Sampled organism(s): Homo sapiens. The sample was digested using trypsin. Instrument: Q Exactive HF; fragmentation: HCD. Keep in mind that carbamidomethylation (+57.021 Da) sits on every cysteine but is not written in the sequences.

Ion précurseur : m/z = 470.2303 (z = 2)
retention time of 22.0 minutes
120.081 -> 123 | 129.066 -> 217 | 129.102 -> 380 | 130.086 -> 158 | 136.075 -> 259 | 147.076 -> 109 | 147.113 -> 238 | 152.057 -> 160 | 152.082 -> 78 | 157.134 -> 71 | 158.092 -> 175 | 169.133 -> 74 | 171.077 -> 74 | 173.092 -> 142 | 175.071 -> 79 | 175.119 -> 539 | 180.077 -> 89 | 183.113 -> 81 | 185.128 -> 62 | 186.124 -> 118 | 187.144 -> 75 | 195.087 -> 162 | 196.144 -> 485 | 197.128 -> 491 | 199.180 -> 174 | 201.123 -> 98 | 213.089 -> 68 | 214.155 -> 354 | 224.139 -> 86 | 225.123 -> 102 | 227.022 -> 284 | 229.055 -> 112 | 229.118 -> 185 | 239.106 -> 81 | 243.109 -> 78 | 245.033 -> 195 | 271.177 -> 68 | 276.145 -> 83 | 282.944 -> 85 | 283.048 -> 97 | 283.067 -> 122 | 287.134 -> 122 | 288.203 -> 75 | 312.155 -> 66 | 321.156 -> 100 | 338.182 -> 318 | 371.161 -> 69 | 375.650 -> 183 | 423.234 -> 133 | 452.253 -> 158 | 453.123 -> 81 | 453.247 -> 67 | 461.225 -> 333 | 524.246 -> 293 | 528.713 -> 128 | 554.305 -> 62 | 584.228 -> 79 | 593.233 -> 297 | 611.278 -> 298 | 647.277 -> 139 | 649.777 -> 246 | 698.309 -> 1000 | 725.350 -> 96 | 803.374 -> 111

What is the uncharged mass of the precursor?
The m/z less the proton mass (1.00728), all multiplied by 2, is 938.446 Da.

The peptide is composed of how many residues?
Length: 8 residues.

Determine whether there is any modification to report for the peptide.
No, none to report.

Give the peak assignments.
175.119 → y1+ +R
338.182 → y2+ +Y
524.246 → y4+ +GE
611.278 → y5+ +S
698.309 → y6+ +S
158.092 → y1-NH3+
321.156 → y2-NH3+
224.139 → b2-H2O+
225.123 → b2-NH3+
312.155 → b3-NH3+
214.155 → a2+
461.225 → parent-H2O++
136.075 → immonium Y

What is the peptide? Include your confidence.
QISSGEYR (99%)

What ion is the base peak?
The m/z 698.309 peak is y6+, meaning the last 6 residues (SSGEYR), charge 1+.